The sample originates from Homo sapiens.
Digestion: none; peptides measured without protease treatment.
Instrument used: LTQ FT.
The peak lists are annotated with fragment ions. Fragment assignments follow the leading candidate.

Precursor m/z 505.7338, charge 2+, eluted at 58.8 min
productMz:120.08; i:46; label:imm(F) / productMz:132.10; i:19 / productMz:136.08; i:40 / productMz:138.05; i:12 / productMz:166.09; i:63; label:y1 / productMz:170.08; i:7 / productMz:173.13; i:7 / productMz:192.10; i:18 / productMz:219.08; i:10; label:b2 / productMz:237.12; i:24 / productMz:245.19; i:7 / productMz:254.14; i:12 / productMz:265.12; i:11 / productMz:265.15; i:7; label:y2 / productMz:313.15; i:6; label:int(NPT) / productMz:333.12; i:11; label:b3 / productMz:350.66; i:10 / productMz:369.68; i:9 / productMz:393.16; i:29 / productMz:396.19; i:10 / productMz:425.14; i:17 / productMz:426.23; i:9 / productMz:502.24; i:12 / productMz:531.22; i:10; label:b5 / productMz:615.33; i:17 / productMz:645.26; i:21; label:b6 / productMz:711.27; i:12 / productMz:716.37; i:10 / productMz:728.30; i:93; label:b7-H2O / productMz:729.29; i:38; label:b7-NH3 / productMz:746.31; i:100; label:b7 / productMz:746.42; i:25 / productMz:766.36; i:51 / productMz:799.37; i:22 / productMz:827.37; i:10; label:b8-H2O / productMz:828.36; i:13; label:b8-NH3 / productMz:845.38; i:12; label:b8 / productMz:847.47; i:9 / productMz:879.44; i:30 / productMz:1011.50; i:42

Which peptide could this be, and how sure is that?
1) AM[Oxidation]NPTNTVF, 0.99
Likely interfering peptide: YTNGKCVIL, charge 2, m/z 505.77; its peaks: y1 132.10, y2 245.19, b2 265.12, y7 746.42, b7 766.36, y8 847.47, b8 879.44